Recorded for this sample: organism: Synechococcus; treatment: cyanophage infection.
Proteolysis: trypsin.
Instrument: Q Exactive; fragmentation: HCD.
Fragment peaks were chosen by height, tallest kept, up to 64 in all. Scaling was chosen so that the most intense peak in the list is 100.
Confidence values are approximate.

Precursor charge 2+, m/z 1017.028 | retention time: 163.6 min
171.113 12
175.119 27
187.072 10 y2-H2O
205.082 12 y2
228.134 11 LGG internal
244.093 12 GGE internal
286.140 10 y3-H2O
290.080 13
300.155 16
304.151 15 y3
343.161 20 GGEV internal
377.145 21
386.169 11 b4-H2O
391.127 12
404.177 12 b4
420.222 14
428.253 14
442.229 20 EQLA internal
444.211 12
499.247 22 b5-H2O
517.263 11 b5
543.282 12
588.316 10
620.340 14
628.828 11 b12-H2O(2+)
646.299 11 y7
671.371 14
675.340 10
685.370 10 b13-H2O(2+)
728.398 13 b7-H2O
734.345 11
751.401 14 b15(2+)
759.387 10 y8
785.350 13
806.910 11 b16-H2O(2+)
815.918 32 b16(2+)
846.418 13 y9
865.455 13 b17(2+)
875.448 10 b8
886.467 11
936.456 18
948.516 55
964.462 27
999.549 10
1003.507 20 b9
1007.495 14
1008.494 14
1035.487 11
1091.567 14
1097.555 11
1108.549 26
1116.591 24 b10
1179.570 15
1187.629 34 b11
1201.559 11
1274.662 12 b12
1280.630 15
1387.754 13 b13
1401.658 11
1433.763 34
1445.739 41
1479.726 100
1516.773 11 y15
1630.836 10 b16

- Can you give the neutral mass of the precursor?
  Result 2032.041 Da; calc: (m/z − 1.00728) × 2.

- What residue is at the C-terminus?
  It is glutamate (E).

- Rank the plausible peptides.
  TSNTITKEQLASLGGEVVGE
Estimated confidence: confident
Alternatives: none close

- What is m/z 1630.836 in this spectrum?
  m/z 1630.836: b16, the first 16 residues (TSNTITKEQLASLGGE), charge 1+.